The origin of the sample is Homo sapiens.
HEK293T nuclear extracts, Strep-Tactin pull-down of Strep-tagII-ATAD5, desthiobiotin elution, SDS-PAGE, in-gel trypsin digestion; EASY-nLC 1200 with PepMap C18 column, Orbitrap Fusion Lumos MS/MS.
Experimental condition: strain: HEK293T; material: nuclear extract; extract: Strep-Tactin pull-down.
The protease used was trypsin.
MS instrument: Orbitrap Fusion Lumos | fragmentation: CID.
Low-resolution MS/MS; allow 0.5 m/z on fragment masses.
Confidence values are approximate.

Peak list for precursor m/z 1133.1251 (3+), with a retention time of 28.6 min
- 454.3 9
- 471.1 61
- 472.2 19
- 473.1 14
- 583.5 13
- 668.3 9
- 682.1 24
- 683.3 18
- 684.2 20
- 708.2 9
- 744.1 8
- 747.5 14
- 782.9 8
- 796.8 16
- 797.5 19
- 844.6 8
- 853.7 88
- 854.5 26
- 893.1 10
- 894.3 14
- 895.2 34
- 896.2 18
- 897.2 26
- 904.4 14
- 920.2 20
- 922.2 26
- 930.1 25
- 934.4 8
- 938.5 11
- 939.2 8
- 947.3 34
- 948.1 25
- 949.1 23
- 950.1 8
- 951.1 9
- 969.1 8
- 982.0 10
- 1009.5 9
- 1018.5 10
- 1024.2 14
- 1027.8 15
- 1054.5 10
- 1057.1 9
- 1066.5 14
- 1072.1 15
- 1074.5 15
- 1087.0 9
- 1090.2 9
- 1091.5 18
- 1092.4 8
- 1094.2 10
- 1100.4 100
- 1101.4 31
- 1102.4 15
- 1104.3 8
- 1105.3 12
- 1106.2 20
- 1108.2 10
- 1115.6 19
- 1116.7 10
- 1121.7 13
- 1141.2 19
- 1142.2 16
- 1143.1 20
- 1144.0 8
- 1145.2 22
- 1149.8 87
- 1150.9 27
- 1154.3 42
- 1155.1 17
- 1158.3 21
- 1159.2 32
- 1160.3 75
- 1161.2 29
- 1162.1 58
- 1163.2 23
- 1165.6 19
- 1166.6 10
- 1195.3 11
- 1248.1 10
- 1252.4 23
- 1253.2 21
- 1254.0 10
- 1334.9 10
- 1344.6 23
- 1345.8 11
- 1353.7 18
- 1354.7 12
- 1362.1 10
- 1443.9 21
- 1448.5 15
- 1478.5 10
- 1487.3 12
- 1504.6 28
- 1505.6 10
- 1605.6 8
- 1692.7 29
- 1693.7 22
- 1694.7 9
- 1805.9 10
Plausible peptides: {"VSC[Carbamidomethyl]HTTC[Carbamidomethyl]YRPAC[Carbamidomethyl]VISTC[Carbamidomethyl]PRPVC[Trioxidation]C[Carbamidomethyl]ASSC[Carbamidomethyl]C[Carbamidomethyl]": "40%"}
Observed mass: 3396.353 Da
Peak identities: 583.5: b9++, 668.3: b6-H2O, 744.1: y6, 747.5: b12++, 853.7: b14++, 895.2: y7, 896.2: y7 iso1, 897.2: b15++, 947.3: b16++, 1009.5: b8, 1027.8: b17++, 1091.5: y9, 1092.4: y9 iso1, 1100.4: y27+++, 1145.2: b19-H2O++, 1154.3: b19++, 1165.6: b9, 1166.6: b9 iso1, 1195.3: y20++, 1252.4: b21++, 1344.6: y11, 1504.6: y12, 1505.6: y12 iso1, 1605.6: y13, 1692.7: y14, 1693.7: y14 iso1, 1805.9: y15